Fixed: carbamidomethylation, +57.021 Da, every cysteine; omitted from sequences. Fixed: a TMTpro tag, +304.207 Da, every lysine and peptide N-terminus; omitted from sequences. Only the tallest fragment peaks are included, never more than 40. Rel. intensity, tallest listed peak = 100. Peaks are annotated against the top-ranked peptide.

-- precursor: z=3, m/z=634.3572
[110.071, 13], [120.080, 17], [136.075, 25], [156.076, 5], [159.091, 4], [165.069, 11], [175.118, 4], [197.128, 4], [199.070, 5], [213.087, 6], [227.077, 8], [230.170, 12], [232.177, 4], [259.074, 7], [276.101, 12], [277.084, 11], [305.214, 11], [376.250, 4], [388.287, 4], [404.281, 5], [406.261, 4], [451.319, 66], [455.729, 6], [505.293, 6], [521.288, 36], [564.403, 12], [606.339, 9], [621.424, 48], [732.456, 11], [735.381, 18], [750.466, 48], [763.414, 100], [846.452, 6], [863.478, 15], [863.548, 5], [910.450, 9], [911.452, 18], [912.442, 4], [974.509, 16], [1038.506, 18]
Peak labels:
259.074 → internal EM(+15.99)-H2O
276.101 → internal M(+15.99)Q
277.084 → internal EM(+15.99)
305.214 → cleaved tag
406.261 → b1
451.319 → y1
521.288 → b2
564.403 → y2
621.424 → y3
732.456 → y4-H2O
750.466 → y4
763.414 → b4
846.452 → b5-CH4SO
863.548 → y5
910.450 → b5
974.509 → b6-CH4SO
1038.506 → b6
First choice: TDLEM(+15.99)QIEGLK - 99%
Theoretical neutral mass: 1900.0473 Da; Intensity explained: 67%; Bond coverage: 9 of 10; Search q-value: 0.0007; Source protein: Keratin, type I cytoskeletal 16 (KRT16, P08779); Taxon: Homo sapiens; Measured neutral mass: 1900.050 Da; Residues the ladder does not order: L3-E4

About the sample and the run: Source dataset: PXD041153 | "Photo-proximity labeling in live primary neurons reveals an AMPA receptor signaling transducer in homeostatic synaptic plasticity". Organism of origin: Rattus norvegicus. Antibody-directed photo-proximity biotinylation in live neurons, streptavidin enrichment, digestion, TMT labelling and fractionation; nanoLC C18 120 min gradient on Orbitrap Exploris 480 with FAIMS (-50/-57/-64 V), positive DDA, HCD. Experimental condition: material: primary neurons. enzyme=trypsin. Acquisition was done on Orbitrap Exploris 480. The peak lists were processed by MaxQuant, which moves fragments of known charge to their 1+ m/z.